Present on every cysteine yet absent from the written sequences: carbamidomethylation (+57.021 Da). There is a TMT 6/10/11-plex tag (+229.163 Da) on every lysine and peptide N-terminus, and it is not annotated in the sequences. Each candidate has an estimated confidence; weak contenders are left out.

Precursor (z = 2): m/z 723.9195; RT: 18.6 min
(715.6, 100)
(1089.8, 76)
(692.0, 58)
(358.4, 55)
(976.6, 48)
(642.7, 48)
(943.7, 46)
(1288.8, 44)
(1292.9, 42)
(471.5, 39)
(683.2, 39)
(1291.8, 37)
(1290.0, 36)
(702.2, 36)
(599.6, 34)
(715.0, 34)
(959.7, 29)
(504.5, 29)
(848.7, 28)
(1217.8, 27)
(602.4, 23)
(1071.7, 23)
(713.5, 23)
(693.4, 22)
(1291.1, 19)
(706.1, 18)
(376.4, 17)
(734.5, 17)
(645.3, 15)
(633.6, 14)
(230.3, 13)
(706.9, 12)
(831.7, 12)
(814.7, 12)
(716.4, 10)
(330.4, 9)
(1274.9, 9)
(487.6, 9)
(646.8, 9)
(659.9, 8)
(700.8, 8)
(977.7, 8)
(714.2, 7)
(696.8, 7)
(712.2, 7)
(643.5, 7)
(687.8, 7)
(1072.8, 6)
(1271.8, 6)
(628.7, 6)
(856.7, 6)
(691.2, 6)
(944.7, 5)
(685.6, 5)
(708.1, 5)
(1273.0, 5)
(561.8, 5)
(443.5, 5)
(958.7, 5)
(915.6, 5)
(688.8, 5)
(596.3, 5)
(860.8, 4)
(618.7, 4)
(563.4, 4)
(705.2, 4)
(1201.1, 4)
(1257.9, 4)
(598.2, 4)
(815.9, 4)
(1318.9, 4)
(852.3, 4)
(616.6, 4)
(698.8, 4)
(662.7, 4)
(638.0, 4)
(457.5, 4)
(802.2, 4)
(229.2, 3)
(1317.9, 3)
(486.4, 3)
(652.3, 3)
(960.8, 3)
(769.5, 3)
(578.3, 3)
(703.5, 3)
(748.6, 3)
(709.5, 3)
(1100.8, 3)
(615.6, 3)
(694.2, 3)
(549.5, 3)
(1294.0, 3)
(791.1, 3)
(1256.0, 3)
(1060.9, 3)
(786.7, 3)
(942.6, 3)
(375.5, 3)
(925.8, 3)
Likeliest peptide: QIQNTEQK (confident, 99%)
Modifications: only the fixed ones
Mass error: +0.0 ppm
Bond coverage: 7 of 7
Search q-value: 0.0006
Source protein: Cilia- and flagella-associated protein 36 (Cfap36, Q8C6E0)
Order taken from the database: none
Peak assignments:
- 330.4: a1
- 358.4: b1
- 376.4: y1
- 443.5: a2
- 471.5: b2
- 504.5: y2
- 599.6: b3
- 615.6: y3-H2O
- 616.6: y3-NH3
- 633.6: y3
- 685.6: a4
- 713.5: b4
- 715.0: parent-H2O++
- 734.5: y4
- 814.7: b5
- 831.7: y5-NH3
- 848.7: y5
- 915.6: a6
- 943.7: b6
- 944.7: b6 isotope
- 958.7: y6-H2O
- 959.7: y6-NH3
- 960.8: y6-NH3 isotope
- 976.6: y6
- 977.7: y6 isotope
- 1071.7: b7
- 1089.8: y7

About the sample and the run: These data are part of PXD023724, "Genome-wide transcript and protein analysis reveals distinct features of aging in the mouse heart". Organism of origin: Mus musculus. Recorded for this sample: strain: Diversity Outbred; material: heart; mixed in run: 10 mice of ages 6, 12 and 18 months, both sexes. Digestion was done with trypsin. Fragment spectra were generated by CID and measured on Orbitrap Fusion. Fragment m/z values are accurate only to about 0.5.